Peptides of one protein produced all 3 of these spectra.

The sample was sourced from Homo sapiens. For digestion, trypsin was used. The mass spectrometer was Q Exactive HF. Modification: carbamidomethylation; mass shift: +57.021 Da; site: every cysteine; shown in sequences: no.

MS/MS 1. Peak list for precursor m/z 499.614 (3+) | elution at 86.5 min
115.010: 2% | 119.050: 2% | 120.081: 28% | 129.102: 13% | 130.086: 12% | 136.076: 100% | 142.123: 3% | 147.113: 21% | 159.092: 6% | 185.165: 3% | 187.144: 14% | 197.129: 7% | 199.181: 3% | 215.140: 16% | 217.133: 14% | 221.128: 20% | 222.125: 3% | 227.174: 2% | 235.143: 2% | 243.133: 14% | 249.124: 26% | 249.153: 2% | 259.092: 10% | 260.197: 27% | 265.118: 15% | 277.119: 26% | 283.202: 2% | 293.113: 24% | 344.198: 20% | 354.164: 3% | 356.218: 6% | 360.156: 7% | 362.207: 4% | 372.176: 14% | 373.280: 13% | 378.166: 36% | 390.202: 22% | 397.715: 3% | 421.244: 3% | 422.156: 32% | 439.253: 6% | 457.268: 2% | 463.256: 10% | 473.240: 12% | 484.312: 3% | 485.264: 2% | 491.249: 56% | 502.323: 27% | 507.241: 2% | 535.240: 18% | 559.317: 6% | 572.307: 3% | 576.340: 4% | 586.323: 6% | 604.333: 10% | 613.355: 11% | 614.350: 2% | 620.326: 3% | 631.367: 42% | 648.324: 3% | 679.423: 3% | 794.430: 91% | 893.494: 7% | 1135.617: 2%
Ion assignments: y1 at 147.113 | y2 at 260.197 | y3 at 373.280 | y3^2 at 187.144 | y4 at 502.323 | y5 at 631.367 | y6 at 794.430 | y6^2 at 397.715 | y7 at 893.494 | y9 at 1135.617 | b2 at 215.140 | b3 at 362.207 | b4 at 491.249 | b5 at 604.333 | y1-18 at 129.102 | y1-17 at 130.086 | y4-18 at 484.312 | y5-18 at 613.355 | b2-18 at 197.129 | b3-18 at 344.198 | b4-18 at 473.240 | b5-18 at 586.323 | a4 at 463.256 | a5 at 576.340 | int(LL-28) at 199.181 | int(TF-28) at 221.128 | int(LL) at 227.174 | int(EL) at 243.133 | int(TF) at 249.124 | int(EE) at 259.092 | int(YE-28) at 265.118 | int(FE) at 277.119 | int(YE) at 293.113 | int(EEL-18) at 354.164 | int(ELL) at 356.218 | int(TFE-18) at 360.156 | int(EEL) at 372.176 | int(TFE) at 378.166 | int(FEL) at 390.202 | int(YEE) at 422.156 | int(YEEL) at 535.240 | Imm-F at 120.081 | Imm-Y at 136.076
Proposed peptide: ITFELVYEELLK
Match confidence: 0.99

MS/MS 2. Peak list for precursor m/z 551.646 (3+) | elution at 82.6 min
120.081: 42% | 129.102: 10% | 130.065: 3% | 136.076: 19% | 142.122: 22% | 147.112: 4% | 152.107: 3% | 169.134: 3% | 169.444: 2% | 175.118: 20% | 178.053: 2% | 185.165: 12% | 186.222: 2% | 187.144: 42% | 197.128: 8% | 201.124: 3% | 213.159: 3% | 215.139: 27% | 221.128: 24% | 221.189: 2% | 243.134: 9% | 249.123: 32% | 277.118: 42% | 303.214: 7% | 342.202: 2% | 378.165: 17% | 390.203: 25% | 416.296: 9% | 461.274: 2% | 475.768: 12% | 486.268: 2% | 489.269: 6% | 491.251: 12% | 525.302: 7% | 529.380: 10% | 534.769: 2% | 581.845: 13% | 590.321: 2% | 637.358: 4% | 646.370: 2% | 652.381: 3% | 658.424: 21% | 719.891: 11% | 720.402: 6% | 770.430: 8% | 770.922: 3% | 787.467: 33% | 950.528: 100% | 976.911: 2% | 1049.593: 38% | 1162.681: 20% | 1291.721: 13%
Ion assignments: y1 at 175.118 | y2 at 303.214 | y3 at 416.296 | y4 at 529.380 | y5 at 658.424 | y6 at 787.467 | y7 at 950.528 | y7^2 at 475.768 | y8 at 1049.593 | y8^2 at 525.302 | y9 at 1162.681 | y9^2 at 581.845 | y10 at 1291.721 | y10^2 at 646.370 | y11^2 at 719.891 | y12^2 at 770.430 | b2 at 215.139 | b4 at 491.251 | y10-18^2 at 637.358 | b2-18 at 197.128 | a2 at 187.144 | int(LV-28) at 185.165 | int(LV) at 213.159 | int(TF-28) at 221.128 | int(EL) at 243.134 | int(TF) at 249.123 | int(FE) at 277.118 | int(ELV) at 342.202 | int(TFE) at 378.165 | int(FEL) at 390.203 | int(FELV) at 489.269 | Imm-F at 120.081 | Imm-Y at 136.076
Proposed peptide: ITFELVYEELLKR
Match confidence: 0.99

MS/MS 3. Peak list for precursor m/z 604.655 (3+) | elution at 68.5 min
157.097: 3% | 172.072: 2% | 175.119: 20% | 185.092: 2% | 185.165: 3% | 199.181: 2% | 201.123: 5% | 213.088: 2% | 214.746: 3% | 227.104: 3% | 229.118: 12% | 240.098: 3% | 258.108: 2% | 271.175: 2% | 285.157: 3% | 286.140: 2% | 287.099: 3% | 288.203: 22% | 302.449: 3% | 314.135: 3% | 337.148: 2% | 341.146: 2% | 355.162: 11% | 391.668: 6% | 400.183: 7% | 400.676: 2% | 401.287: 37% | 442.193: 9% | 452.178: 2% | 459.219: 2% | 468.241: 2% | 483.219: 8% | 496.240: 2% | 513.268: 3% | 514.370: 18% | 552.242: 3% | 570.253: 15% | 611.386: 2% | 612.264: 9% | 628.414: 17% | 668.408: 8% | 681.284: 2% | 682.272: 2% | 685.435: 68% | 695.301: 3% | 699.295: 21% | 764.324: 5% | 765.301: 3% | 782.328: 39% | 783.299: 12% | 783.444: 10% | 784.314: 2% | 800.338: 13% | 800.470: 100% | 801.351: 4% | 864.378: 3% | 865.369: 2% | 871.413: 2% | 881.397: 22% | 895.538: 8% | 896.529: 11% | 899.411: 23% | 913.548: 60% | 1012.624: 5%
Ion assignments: y1 at 175.119 | y2 at 288.203 | y3 at 401.287 | y4 at 514.370 | y5 at 628.414 | y6 at 685.435 | y7 at 800.470 | y8 at 913.548 | y9 at 1012.624 | b2 at 185.092 | b3 at 314.135 | b4 at 442.193 | b5 at 570.253 | b6 at 699.295 | b7 at 800.338 | b8 at 899.411 | y2-17 at 271.175 | y5-17 at 611.386 | y6-17 at 668.408 | y8-18 at 895.538 | b5-18 at 552.242 | b6-18 at 681.284 | b6-17 at 682.272 | b7-18 at 782.328 | b8-18 at 881.397 | a2 at 157.097 | a3 at 286.140 | a8 at 871.413 | int(GN) at 172.072 | int(TV) at 201.123 | int(PE) at 227.104 | int(LD) at 229.118 | int(EQ-18) at 240.098 | int(EQ) at 258.108 | int(GNL) at 285.157 | int(DGN) at 287.099 | int(PEQ-18) at 337.148 | int(PEQ) at 355.162 | int(LDGN) at 400.183 | int(PEQQ) at 483.219 | int(PEQQE) at 612.264
Proposed peptide: SPEQQETVLDGNLIIR
Match confidence: 0.99

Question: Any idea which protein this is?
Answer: Inter-alpha-trypsin inhibitor heavy chain H4 (ITIH4, Q14624).

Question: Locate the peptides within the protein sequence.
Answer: ITFELVYEELLK (140-151), ITFELVYEELLKR (140-152), SPEQQETVLDGNLIIR (225-240).

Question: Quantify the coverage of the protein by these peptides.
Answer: 29 of 930 residues; coverage 3%.